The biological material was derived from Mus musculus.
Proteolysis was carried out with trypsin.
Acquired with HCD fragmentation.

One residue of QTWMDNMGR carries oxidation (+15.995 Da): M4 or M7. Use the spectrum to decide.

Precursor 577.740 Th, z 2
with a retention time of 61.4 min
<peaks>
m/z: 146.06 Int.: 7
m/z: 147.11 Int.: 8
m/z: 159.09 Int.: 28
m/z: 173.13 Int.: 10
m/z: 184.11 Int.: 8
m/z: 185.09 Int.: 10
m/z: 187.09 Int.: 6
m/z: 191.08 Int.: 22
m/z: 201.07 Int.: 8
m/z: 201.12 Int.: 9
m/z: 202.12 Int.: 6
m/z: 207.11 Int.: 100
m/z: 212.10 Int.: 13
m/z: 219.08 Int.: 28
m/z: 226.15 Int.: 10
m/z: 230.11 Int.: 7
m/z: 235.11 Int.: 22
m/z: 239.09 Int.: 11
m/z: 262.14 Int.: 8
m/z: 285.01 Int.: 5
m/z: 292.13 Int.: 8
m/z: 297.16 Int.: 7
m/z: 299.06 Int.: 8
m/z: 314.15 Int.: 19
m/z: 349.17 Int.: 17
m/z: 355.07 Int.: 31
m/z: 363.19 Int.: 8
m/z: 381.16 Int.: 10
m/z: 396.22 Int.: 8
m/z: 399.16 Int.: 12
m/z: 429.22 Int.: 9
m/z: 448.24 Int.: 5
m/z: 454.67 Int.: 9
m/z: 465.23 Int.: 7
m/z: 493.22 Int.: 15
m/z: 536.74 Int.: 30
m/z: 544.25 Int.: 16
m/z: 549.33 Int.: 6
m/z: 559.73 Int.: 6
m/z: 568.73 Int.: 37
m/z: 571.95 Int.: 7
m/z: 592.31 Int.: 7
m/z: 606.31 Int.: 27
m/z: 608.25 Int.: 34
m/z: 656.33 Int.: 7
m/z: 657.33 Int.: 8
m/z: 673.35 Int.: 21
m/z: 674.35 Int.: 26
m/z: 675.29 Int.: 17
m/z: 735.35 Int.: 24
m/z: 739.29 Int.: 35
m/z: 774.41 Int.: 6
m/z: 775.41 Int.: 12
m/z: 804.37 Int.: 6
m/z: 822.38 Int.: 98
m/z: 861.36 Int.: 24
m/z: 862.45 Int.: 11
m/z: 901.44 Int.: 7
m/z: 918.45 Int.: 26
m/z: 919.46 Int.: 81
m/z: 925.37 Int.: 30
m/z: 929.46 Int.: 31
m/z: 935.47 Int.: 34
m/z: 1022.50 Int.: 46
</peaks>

The ion evidence from y4 at 493.22 and y5 at 608.25 matches a modified M7 and not a modification on M4. The modification is placed on M7, which gives QTWMDNM[+15.9949]GR.

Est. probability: 99%
Fragment ions: 568.73: precursor-H2O^2, 739.29: y6, 608.25: y5, 925.37: y7, 159.09: imm W, 861.36: y7-CH4SO, 675.29: y6-CH4SO, 544.25: y5-CH4SO, 493.22: y4, 212.10: b2-H2O, 399.16: b3-NH3, 429.22: y4-CH4SO, 454.67: y7-NH3^2, 230.11: b2, 202.12: a2